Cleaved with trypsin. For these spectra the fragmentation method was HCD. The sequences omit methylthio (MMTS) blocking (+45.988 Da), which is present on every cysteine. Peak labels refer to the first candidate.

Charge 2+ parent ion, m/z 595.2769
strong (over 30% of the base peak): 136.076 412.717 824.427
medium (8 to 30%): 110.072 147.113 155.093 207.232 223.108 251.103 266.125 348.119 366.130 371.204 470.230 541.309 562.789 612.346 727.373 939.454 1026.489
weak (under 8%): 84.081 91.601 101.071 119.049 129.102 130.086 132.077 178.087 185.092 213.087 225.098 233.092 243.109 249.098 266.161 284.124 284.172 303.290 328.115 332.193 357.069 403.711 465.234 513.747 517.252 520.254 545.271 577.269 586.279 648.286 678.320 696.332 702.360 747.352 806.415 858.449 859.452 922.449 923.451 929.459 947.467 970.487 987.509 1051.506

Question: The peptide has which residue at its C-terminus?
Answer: K (lysine).

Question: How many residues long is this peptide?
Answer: It contains 11 residues.

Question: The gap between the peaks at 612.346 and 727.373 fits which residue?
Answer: Delta = 115.027; match: aspartate (D) (residue mass 115.027).

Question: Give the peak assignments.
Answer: [(147.113, "y(1) +K"), (284.172, "y(2) +H"), (371.204, "y(3) +S"), (541.309, "y(5) +GL"), (612.346, "y(6) +A"), (727.373, "y(7) +D"), (824.427, "y(8) +P"), (412.717, "y(8) 2+"), (939.454, "y(9) +D"), (470.230, "y(9) 2+"), (1026.489, "y(10) +S"), (513.747, "y(10) 2+"), (251.103, "b(2) +YS"), (366.130, "b(3) +D"), (129.102, "y(1)-H2O"), (130.086, "y(1)-NH3"), (266.161, "y(2)-H2O"), (806.415, "y(8)-H2O"), (403.711, "y(8)-H2O 2+"), (233.092, "b(2)-H2O"), (348.119, "b(3)-H2O"), (223.108, "a(2)"), (586.279, "precursor-H2O 2+"), (185.092, "int DP-CO"), (213.087, "int DP"), (225.098, "int SH"), (284.124, "int PDA"), (328.115, "int DPD"), (84.081, "imm K-NH3"), (110.072, "imm H"), (136.076, "imm Y")]

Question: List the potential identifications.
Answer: YSDPDAGLSHK - 0.99

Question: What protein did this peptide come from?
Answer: Probable helicase senataxin (Setx, A2AKX3), residues 2594 to 2604.

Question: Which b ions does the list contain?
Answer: b2 and b3.

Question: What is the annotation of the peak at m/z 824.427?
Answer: The peak at m/z 824.427 is assigned to y(8), which represents the last 8 residues (PDAGLSHK), charge 1+.

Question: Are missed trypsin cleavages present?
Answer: None.